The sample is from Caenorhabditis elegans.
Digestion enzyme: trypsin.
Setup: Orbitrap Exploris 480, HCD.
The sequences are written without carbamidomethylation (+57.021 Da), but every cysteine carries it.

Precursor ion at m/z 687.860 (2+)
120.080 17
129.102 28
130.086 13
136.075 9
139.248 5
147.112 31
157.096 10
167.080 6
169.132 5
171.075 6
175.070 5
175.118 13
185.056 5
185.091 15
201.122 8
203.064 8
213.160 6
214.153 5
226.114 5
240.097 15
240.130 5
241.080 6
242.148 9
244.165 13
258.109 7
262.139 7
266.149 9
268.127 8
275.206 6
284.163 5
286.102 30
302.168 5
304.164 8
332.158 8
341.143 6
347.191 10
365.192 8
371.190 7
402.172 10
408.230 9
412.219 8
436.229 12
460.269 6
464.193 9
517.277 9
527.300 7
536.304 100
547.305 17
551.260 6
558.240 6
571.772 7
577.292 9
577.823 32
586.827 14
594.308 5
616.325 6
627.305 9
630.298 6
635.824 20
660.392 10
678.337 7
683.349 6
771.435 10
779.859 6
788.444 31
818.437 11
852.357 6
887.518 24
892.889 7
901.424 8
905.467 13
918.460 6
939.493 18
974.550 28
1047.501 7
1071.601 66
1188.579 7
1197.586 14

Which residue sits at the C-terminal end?
Lysine (K)

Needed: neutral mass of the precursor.
It comes to 1373.705 Da, via (m/z − 1.00728) × 2.

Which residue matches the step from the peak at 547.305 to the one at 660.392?
That is a gap of 113.087, so it matches leucine or isoleucine (L/I) (residue mass 113.084).

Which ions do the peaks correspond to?
* 147.112 = y1
* 347.191 = y3
* 460.269 = y4
* 547.305 = y5
* 660.392 = y6
* 788.444 = y7
* 887.518 = y8
* 974.550 = y9
* 1071.601 = y10
* 536.304 = y10 2+
* 586.827 = y11 2+
* 203.064 = b2
* 129.102 = y1-H2O
* 130.086 = y1-NH3
* 527.300 = y10-H2O 2+
* 577.823 = y11-H2O 2+
* 185.056 = b2-H2O
* 286.102 = b3-H2O
* 175.070 = a2
* 157.096 = internal PS-CO
* 167.080 = internal PS-H2O
* 185.091 = internal PS
* 201.122 = internal IS
* 214.153 = internal QI-CO
* 242.148 = internal QI
* 412.219 = internal PSVQ

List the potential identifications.
DSTPSVQISIAEK, 99%